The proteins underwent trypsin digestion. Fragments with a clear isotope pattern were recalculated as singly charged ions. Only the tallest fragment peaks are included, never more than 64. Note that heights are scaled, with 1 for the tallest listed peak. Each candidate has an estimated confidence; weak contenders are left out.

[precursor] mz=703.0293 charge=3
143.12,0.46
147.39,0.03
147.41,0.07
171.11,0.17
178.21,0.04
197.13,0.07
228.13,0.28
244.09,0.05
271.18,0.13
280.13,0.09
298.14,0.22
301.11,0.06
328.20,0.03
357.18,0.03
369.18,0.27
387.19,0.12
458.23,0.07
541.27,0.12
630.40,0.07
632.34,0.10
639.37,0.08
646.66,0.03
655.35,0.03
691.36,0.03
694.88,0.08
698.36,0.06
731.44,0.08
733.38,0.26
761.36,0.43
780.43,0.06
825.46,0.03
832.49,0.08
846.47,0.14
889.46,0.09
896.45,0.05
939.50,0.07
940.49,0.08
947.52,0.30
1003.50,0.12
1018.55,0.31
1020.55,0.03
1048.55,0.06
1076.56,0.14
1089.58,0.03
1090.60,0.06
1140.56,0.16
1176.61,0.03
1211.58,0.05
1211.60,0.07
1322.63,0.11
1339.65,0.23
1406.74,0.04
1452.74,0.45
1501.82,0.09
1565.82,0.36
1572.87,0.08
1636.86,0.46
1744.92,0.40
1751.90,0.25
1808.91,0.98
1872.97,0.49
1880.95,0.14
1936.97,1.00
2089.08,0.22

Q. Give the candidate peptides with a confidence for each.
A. {"GLGAGDALLQAHNKPSSAM(ox)PR": "99%"}

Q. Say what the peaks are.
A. a2 143.12, b2 171.11, b3 228.13, internal AGD 244.09, internal GAGD 301.11, internal GDAL 357.18, b8 655.35, y7 761.36, y8-CH4SO 825.46, y8 889.46, y17-NH3^2+ 896.45, y9-CH4SO 939.50, y9 1003.50, y10-CH4SO 1076.56, y10 1140.56, y11 1211.60, y12-NH3 1322.63, y12 1339.65, y13 1452.74, y14-CH4SO 1501.82, y14 1565.82, y15-CH4SO 1572.87, y15 1636.86, y17-CH4SO 1744.92, y16 1751.90, y17 1808.91, y19-CH4SO 1872.97, y19 1936.97

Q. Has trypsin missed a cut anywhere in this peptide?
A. No.

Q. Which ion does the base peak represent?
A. The ion observed at m/z 1936.97 is y19. It represents the last 19 residues (GAGDALLQAHNKPSSAMPR), charge 1+.